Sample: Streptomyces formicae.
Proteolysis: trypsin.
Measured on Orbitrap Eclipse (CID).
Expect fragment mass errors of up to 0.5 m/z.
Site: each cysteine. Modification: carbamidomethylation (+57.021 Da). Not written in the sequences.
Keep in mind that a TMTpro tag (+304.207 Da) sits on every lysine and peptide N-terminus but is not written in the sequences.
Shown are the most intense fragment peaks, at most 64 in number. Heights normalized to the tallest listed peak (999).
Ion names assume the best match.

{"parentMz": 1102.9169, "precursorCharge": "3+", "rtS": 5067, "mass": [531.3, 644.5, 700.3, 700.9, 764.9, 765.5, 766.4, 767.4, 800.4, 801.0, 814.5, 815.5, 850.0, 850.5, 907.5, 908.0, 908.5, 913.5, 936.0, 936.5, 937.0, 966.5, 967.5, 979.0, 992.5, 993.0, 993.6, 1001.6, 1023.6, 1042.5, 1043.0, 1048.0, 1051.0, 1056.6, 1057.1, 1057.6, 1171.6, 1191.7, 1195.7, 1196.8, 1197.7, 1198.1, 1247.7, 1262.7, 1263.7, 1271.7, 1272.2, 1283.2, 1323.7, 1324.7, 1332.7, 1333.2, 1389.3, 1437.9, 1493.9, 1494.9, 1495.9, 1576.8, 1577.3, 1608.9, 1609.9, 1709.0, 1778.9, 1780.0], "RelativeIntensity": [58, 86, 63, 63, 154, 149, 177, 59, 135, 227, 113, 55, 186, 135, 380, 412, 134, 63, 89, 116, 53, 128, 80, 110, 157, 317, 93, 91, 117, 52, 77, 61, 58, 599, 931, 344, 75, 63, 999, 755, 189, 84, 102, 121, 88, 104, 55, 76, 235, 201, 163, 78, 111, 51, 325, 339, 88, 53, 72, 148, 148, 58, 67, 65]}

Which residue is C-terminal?
R = arginine.

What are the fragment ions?
y4 = 531.3 | y5 +I = 644.5 | y7 +AV = 814.5 | y8 +V = 913.5 | y11 +PGQ = 1195.7 | y12 +Q = 1323.7 | y14 +GL = 1493.9 | y15 +D = 1608.9 | y17 +AV = 1778.9 | b4 = 766.4 | b6 +TV = 966.5 | b7 +G = 1023.6 | b9 +PA = 1191.7 | b10 +A = 1262.7 | b12++ +HE = 764.9 | b13++ +A = 800.4 | b14++ +V = 850.0 | b15++ +D = 907.5 | b16++ +G = 936.0 | b17++ +L = 992.5 | b18++ +Q = 1056.6 | b23++ = 1283.2 | b4 M+1 = 767.4 | y7 M+1 = 815.5 | b6 M+1 = 967.5 | y11 M+1 = 1196.8 | b10 M+1 = 1263.7 | y12 M+1 = 1324.7 | y14 M+1 = 1494.9 | y15 M+1 = 1609.9 | y17 M+1 = 1780.0

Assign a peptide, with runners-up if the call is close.
FAQDTVGPAAHEAVDGLQPGQVAVIENLR
ID confidence: high

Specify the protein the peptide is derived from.
Phosphoglycerate kinase (pgk, A0A291Q5S5), residues 91 to 119.